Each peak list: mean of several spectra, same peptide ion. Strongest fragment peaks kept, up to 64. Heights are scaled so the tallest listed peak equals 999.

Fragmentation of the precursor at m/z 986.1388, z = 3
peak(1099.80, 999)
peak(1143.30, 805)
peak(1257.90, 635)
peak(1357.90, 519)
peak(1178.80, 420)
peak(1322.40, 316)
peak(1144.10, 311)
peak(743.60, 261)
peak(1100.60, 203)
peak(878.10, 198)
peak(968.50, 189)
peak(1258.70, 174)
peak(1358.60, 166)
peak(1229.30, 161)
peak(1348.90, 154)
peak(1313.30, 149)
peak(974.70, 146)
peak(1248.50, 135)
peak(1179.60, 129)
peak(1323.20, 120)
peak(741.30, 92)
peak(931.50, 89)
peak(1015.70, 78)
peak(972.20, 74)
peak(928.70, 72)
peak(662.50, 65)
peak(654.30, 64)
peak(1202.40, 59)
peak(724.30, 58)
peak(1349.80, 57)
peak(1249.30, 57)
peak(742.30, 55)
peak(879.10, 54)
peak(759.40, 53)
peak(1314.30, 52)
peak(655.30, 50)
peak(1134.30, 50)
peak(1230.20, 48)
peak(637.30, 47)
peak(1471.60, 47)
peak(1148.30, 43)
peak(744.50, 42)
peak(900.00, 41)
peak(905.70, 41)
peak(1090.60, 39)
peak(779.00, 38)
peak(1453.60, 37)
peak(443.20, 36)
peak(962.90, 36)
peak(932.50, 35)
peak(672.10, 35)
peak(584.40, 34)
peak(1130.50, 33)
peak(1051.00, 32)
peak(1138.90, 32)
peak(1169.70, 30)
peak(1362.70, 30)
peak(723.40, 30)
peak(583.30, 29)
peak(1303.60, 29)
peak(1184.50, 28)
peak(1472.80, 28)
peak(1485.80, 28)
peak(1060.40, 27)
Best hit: NQAEGTASPASSTPTAPAEKEPTAPTTESK, 99%
Modified residues: none
Monoisotopic mass: 2955.3945 Da
Explained intensity: 68%
Bonds covered: 17 of 29
Annotation:
| m/z | ion |
|---|---|
| 1099.80 | y22²⁺ |
| 1143.30 | y23²⁺ |
| 1257.90 | y26²⁺ |
| 1357.90 | y28²⁺ |
| 1178.80 | y24²⁺ |
| 1322.40 | y27²⁺ |
| 743.60 | y14²⁺ |
| 878.10 | y17²⁺ |
| 1229.30 | y25²⁺ |
| 1348.90 | y28-H2O²⁺ |
| 1313.30 | y27-H2O²⁺ |
| 741.30 | b8-H2O |
| 931.50 | y9 |
| 1015.70 | y20²⁺ |
| 972.20 | y19²⁺ |
| 928.70 | y18²⁺ |
| 662.50 | y6 |
| 654.30 | b7-H2O |
| 1202.40 | b13 |
| 759.40 | b8 |
| 1471.60 | b16 |
| 1148.30 | b24²⁺ |
| 779.00 | y15²⁺ |
| 443.20 | b4 |
| 932.50 | y9 isotope |
| 1051.00 | y21²⁺ |
| 583.30 | b6-H2O |
| 1184.50 | b13-H2O |
| 1485.80 | y14 |
| 1060.40 | y10 |

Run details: The specimen is from Schizosaccharomyces pombe. Peptide fragmentation: CID. The fragment scans are low resolution (about ±0.5 m/z).